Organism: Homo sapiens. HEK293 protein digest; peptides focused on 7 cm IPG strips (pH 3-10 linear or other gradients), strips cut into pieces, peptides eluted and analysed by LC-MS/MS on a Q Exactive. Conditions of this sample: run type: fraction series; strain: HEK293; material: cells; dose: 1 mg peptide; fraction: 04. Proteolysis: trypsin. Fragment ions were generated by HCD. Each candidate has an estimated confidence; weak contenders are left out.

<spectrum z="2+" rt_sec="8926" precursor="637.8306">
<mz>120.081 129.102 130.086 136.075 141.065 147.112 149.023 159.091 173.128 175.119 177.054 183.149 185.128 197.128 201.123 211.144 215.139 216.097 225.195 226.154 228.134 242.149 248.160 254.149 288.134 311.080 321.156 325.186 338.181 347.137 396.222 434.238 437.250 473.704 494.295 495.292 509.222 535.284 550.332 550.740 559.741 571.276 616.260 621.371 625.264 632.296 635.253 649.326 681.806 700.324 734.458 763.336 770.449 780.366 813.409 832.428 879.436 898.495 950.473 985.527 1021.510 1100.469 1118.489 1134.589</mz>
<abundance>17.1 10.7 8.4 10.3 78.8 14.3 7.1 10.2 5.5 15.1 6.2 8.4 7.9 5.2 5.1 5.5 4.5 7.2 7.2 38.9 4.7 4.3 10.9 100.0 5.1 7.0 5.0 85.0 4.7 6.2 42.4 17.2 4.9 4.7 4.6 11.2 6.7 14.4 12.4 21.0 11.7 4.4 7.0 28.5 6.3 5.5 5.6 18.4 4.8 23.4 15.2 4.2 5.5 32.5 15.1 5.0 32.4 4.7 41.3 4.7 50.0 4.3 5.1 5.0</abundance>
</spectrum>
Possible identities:
  (carb)-PIAAVMNTWTK: firm, 99%
Precursor error: -1.8 ppm
Cleavages seen: 10 of 10
From protein: Puromycin-sensitive aminopeptidase (NPEPPS, P55786)
Position in protein: 489-499
Organism: Homo sapiens
Order taken from the database: none
Interpreted peaks: b2 (254.149); b3 (325.186); b1 (141.065); y9 (1021.510); b4 (396.222); y8 (950.473); a2 (226.154); y6 (780.366); y7 (879.436); y5 (649.326); y3 (434.238); y4 (535.284); y1 (147.112); b5 (495.292); y2 (248.160); y1-H2O (129.102); imm. W (159.091); y1-NH3 (130.086); int(IA) (185.128); int(NT) (216.097); int(MNT) (347.137); y5-NH3 (632.296); int(TW) (288.134); y10 (1134.589); int(AAV) (242.149); y6-NH3 (763.336)